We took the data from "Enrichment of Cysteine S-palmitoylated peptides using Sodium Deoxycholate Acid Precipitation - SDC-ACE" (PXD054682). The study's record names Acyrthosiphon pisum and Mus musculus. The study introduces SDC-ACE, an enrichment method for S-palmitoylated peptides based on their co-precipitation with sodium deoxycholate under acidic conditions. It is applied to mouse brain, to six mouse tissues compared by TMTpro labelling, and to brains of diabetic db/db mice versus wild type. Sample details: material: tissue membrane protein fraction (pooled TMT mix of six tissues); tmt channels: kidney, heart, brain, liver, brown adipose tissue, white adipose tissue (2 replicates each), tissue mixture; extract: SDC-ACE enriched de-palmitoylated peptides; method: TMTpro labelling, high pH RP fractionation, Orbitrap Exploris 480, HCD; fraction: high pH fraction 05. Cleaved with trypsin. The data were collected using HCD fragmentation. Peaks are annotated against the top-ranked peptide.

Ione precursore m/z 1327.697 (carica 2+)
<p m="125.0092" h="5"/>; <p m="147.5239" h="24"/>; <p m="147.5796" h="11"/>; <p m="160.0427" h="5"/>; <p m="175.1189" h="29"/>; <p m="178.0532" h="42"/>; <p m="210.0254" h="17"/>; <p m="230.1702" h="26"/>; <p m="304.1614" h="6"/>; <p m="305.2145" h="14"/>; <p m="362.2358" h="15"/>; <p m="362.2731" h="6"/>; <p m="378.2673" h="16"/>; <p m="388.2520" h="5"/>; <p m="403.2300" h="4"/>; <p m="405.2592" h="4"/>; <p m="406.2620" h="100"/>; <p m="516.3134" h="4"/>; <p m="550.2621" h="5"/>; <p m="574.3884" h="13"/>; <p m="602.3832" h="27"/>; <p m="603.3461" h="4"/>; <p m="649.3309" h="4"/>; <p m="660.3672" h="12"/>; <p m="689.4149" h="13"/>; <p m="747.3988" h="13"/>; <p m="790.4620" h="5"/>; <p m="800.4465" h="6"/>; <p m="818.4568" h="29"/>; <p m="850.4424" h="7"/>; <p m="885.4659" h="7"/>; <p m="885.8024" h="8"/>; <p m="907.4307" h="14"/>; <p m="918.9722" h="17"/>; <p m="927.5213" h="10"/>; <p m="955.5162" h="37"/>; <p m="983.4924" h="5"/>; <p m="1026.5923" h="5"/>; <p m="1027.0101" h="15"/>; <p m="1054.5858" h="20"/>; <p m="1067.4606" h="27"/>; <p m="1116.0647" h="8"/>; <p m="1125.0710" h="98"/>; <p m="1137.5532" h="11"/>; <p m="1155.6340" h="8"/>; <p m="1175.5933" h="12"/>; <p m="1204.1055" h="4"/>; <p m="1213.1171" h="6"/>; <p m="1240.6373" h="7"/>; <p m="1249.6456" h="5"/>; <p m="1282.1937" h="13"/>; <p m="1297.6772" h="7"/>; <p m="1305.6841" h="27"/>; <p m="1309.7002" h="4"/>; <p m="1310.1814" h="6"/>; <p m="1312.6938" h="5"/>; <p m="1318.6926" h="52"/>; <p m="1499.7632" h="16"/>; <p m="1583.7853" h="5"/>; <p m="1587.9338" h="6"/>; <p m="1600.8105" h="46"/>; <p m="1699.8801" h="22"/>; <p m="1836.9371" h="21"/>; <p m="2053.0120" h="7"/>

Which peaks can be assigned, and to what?
175.1189 is y1 +R, 304.1614 is y2 +E, 403.2300 is y3 +V, 516.3134 is y4 +L, 603.3461 is y5 +S, 660.3672 is y6 +G, 747.3988 is y7 +S, 907.4307 is y8 +C(cam), 1067.4606 is y9 +C(cam), 1499.7632 is y10 +K(tmtpro), 1600.8105 is y11 +T, 1699.8801 is y12 +V, 850.4424 is y12 2+, 1836.9371 is y13 +H, 918.9722 is y13 2+, 983.4924 is y14 2+ +E, 2053.0120 is y15 +S, 1027.0101 is y15 2+, 1125.0710 is y17 2+ +PV, 406.2620 is b1 +(tmtpro)-T, 602.3832 is b3 +PV, 689.4149 is b4 +S, 818.4568 is b5 +E, 955.5162 is b6 +H, 1054.5858 is b7 +V, 1155.6340 is b8 +T, 1587.9338 is b9 +K(tmtpro), 1240.6373 is b17 2+, 1583.7853 is y11-NH3, 1116.0647 is y17-H2O 2+, 800.4465 is b5-H2O, 378.2673 is a1, 574.3884 is a3, 790.4620 is a5, 927.5213 is a6, 1026.5923 is a7, 1318.6926 is precursor-H2O 2+, 550.2621 is internal PVSEH, 649.3309 is internal PVSEHV, 305.2145 is intact tag

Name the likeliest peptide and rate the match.
(tmtpro)-TPVSEHVTK(tmtpro)C(cam)C(cam)SGSLVER - 99%

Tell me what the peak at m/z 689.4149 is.
The ion b4 accounts for m/z 689.4149: the first 4 residues (TPVS), charge 1+.

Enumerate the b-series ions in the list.
b1, b3, b4, b5, b6, b7, b8, b9 and b17.

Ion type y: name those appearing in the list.
y1, y2, y3, y4, y5, y6, y7, y8, y9, y10, y11, y12, y13, y14, y15 and y17.

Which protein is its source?
Albumin (Alb, P07724, Mus musculus), residues 491 to 508.